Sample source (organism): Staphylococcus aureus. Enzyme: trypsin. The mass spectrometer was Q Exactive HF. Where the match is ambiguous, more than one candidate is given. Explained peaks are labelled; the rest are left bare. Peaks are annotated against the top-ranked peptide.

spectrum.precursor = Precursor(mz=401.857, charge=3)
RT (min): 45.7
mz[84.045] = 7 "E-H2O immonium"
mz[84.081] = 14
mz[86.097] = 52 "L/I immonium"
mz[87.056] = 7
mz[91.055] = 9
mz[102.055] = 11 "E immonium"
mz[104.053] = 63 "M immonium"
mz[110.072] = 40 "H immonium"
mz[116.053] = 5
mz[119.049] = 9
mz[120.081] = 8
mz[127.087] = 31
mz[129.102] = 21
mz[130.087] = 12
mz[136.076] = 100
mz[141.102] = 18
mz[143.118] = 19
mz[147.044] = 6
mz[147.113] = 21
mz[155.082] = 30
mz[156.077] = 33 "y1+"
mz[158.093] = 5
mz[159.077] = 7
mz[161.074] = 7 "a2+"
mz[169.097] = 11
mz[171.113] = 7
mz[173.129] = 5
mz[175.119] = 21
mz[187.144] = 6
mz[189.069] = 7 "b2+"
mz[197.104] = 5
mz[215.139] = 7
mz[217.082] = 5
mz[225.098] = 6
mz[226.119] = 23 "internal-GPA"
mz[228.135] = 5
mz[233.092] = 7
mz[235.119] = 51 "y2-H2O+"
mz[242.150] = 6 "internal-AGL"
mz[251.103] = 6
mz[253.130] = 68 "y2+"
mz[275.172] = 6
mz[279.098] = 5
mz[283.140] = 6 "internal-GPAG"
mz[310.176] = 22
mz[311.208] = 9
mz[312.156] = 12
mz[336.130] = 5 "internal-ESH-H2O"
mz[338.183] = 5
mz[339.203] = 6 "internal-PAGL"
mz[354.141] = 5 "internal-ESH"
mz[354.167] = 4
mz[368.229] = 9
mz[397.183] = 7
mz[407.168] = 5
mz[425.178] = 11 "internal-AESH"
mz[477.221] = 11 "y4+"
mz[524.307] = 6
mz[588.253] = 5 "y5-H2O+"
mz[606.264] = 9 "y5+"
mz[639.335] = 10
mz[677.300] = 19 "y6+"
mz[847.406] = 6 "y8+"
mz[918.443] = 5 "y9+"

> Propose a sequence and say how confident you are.
MGPAGLAESHPH
P(correct): 0.99

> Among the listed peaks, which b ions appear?
b2.

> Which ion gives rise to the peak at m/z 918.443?
You are looking at y9+ at m/z 918.443, which corresponds to the last 9 residues (AGLAESHPH), charge 1+.